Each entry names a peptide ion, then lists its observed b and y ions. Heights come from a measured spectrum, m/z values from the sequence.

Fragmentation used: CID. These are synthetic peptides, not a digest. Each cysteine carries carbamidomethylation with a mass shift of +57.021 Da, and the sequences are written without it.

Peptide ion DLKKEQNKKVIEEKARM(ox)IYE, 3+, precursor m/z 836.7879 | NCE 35
```
311.1237 = 12 = y2
485.3082 = 6 = b4
556.8248 = 19 = b9^2
606.3589 = 31 = b10^2
614.3508 = 12 = b5
649.3265 = 12 = y10^2
662.9010 = 62 = b11^2
698.8607 = 12 = y11^2
727.3444 = 87 = y5
742.4094 = 12 = b6
762.9081 = 37 = y12^2
791.9436 = 56 = b13^2
798.3815 = 94 = y6
855.9911 = 19 = b14^2
856.4523 = 31 = b7
883.9771 = 6 = y14^2
891.5096 = 19 = b15^2
926.4764 = 19 = y7
948.0064 = 19 = y15^2
969.5602 = 31 = b16^2
984.5472 = 12 = b8
1012.5277 = 62 = y16^2
1043.0779 = 12 = b17^2
1055.5190 = 19 = y8
1076.5752 = 100 = y17^2
1099.6199 = 44 = b18^2
1112.6422 = 6 = b9
1140.6227 = 12 = y18^2
1181.1516 = 6 = b19^2
1184.5616 = 19 = y9
1297.6456 = 19 = y10
```

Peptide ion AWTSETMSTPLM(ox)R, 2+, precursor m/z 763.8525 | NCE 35
```
258.1237 = 5 = b2
322.1544 = 2 = y2
359.1714 = 5 = b3
532.2912 = 100 = y4
575.2460 = 6 = b5
584.7704 = 2 = y10^2
633.3389 = 39 = y5
635.2943 = 12 = y11^2
676.2937 = 8 = b6
720.3709 = 51 = y6
728.3340 = 3 = y12^2
807.3342 = 19 = b7
851.4114 = 17 = y7
894.3662 = 11 = b8
952.4590 = 28 = y8
995.4139 = 29 = b9
1081.5016 = 6 = y9
1168.5337 = 11 = y10
1205.5507 = 2 = b11
1269.5813 = 8 = y11
1352.5861 = 4 = b12
```

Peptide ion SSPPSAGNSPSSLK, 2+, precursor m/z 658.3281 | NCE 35
```
527.2460 = 1 = b6
571.2960 = 100 = y12^2
789.4101 = 3 = y8
1044.5320 = 3 = y11
```

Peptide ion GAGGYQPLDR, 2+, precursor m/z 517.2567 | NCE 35
```
175.1190 = 4 = y1
186.0873 = 2 = b3
243.1088 = 5 = b4
290.1459 = 6 = y2
314.6743 = 6 = y5^2
396.2060 = 4 = y6^2
403.2299 = 6 = y3
406.1721 = 28 = b5
424.7167 = 8 = y7^2
453.2274 = 34 = y8^2
488.7460 = 31 = y9^2
500.2827 = 100 = y4
534.2307 = 17 = b6
628.3413 = 39 = y5
631.2834 = 2 = b7
744.3675 = 4 = b8
791.4046 = 14 = y6
848.4261 = 4 = y7
859.3945 = 4 = b9
905.4476 = 8 = y8
```

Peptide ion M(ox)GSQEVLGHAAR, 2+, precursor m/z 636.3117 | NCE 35
```
205.0641 = 5 = b2
246.1561 = 10 = y2
292.0962 = 4 = b3
317.1932 = 20 = y3
420.1548 = 4 = b4
454.2521 = 24 = y4
490.7672 = 3 = y9^2
511.2736 = 100 = y5
534.2833 = 22 = y10^2
549.1973 = 15 = b5
562.7940 = 3 = y11^2
624.3576 = 81 = y6
648.2657 = 7 = b6
723.4260 = 45 = y7
761.3498 = 16 = b7
818.3713 = 4 = b8
852.4686 = 32 = y8
955.4302 = 21 = b9
980.5272 = 20 = y9
1026.4673 = 14 = b10
1067.5592 = 5 = y10
1097.5044 = 12 = b11
1124.5807 = 3 = y11
```

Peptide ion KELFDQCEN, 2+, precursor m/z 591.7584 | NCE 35
```
258.1448 = 10 = b2
262.1034 = 7 = y2
371.2289 = 36 = b3
422.1340 = 44 = y3
461.2104 = 3 = b7^2
518.2973 = 94 = b4
525.7317 = 29 = b8^2
550.1926 = 26 = y4
633.3243 = 43 = b5
665.2195 = 59 = y5
761.3828 = 56 = b6
812.2880 = 48 = y6
921.4135 = 35 = b7
925.3720 = 19 = y7
1050.4561 = 100 = b8
```

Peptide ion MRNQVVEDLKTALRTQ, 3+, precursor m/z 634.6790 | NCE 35
```
248.1241 = 1 = y2
288.1489 = 1 = b2
345.2007 = 1 = y6^2
402.1918 = 1 = b3
404.2252 = 5 = y3
409.2481 = 10 = y7^2
429.2185 = 2 = b7^2
465.7902 = 35 = y8^2
486.7320 = 5 = b8^2
517.3093 = 16 = y4
523.3036 = 5 = y9^2
530.2504 = 3 = b4
543.2740 = 5 = b9^2
587.8250 = 3 = y10^2
588.3464 = 31 = y5
607.3215 = 10 = b10^2
629.3188 = 9 = b5
657.8453 = 13 = b11^2
689.3940 = 100 = y6
693.3639 = 5 = b12^2
728.3872 = 14 = b6
749.9059 = 3 = b13^2
750.9227 = 5 = y13^2
807.9441 = 5 = y14^2
817.4890 = 16 = y7
827.9565 = 6 = b14^2
857.4298 = 12 = b7
878.4803 = 18 = b15^2
885.9947 = 2 = y15^2
930.5731 = 2 = y8
972.4567 = 61 = b8
1045.6000 = 2 = y9
1085.5408 = 28 = b9
1174.6426 = 2 = y10
1213.6357 = 3 = b10
```

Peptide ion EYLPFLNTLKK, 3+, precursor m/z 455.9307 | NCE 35
```
275.2078 = 2 = y2
302.1949 = 8 = y5^2
358.7369 = 5 = y6^2
388.2918 = 28 = y3
432.2711 = 5 = y7^2
480.7975 = 100 = y8^2
503.2500 = 3 = b4
537.3395 = 7 = y9^2
603.3824 = 3 = y5
650.3184 = 1 = b5
763.4025 = 1 = b6
```

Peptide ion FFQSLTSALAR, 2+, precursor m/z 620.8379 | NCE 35
```
175.1190 = 2 = y1
246.1561 = 14 = y2
295.1441 = 25 = b2
359.2401 = 17 = y3
423.2027 = 33 = b3
430.2773 = 20 = y4
473.7694 = 58 = y9^2
510.2347 = 28 = b4
517.3093 = 47 = y5
547.3036 = 11 = y10^2
724.3665 = 16 = b6
731.4410 = 65 = y7
811.3985 = 5 = b7
818.4730 = 100 = y8
882.4356 = 8 = b8
946.5316 = 67 = y9
995.5197 = 10 = b9
1066.5568 = 8 = b10
1093.6000 = 2 = y10
```